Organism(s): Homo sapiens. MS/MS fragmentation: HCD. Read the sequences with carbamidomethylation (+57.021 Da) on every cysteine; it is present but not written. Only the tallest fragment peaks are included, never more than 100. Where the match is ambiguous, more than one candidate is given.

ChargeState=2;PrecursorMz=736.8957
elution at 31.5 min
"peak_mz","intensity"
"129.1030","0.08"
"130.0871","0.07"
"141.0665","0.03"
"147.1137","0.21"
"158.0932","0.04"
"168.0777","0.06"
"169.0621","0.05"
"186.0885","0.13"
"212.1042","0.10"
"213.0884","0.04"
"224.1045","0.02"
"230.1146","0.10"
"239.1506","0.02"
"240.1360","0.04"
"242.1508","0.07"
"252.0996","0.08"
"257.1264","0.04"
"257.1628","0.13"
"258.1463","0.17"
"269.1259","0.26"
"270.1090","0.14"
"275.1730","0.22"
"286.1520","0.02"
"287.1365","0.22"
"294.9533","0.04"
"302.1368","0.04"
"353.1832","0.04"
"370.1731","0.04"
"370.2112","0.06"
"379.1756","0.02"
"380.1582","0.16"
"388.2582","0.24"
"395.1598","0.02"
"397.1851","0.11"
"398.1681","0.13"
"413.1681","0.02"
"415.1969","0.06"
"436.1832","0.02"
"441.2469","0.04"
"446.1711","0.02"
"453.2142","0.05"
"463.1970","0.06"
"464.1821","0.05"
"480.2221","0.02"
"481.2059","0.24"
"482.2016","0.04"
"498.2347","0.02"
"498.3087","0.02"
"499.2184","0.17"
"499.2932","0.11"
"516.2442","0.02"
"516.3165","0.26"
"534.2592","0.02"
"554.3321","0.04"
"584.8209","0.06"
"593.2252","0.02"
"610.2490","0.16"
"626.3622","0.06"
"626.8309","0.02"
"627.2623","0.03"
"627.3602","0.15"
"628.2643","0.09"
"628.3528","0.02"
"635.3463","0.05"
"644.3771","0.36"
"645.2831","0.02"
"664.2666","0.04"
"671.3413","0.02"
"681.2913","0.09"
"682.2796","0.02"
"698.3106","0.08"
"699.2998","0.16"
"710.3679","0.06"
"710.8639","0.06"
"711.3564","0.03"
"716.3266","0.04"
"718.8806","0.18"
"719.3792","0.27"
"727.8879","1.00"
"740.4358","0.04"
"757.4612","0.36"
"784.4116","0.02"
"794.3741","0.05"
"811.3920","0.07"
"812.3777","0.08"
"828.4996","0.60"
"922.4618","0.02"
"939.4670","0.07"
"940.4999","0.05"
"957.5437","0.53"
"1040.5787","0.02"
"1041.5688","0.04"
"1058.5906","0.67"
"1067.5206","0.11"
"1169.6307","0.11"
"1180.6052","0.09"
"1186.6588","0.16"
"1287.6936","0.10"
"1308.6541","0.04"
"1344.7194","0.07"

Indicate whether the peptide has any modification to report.
No.

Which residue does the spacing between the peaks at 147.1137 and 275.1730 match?
The gap amounts to 128.0593; the matching residue is glutamine (Q) at residue mass 128.0586.

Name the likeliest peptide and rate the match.
- QGTQTEALQQLQK - 99%

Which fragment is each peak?
y1 +K (147.11); y2 +Q (275.17); y3 +L (388.26); y4 +Q (516.32); y5 +Q (644.38); y6 +L (757.46); y7 +A (828.50); y8 +E (957.54); y9 +T (1058.59); y10 +Q (1186.66); y11 +T (1287.69); y12 +G (1344.72); b2 +QG (186.09); b3 +T (287.14); b4 +Q (415.20); b5 +T (516.24); b6 +E (645.28); b7 +A (716.33); y1-H2O (129.10); y1-NH3 (130.09); y2-H2O (257.16); y2-NH3 (258.15); y4-H2O (498.31); y4-NH3 (499.29); y6-NH3 (740.44); y9-H2O (1040.58); y9-NH3 (1041.57); y10-NH3 (1169.63); y10-H2O^2 (584.82); y11-H2O^2 (635.35); b2-H2O (168.08); b2-NH3 (169.06); b3-H2O (269.13); b3-NH3 (270.11); b4-H2O (397.19); b4-NH3 (398.17); b5-H2O (498.23); b5-NH3 (499.22); b6-NH3 (628.26); b7-H2O (698.31); b7-NH3 (699.30); b8-H2O (811.39); b8-NH3 (812.38); b9-H2O (939.47); b10-H2O (1067.52); b11-H2O (1180.61); b12-H2O (1308.65); a2 (158.09); prec-H2O^2 (727.89); int. TQ-H2O (212.10); int. TQ (230.11); int. LQ (242.15); int. QQ (257.13); int. TEA (302.14); int. LQQ (370.21); int. ALQQ (441.25)

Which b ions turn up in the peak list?
b2, b3, b4, b5, b6 and b7.

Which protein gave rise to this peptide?
55 kDa erythrocyte membrane protein (MPP1, Q00013), residues 405 to 417.

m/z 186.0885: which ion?
At m/z 186.0885 the ion is b2, which denotes the first 2 residues (QG), charge 1+.

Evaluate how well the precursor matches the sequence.
The mass error is +9.3 ppm, as the calculated m/z is 736.8888.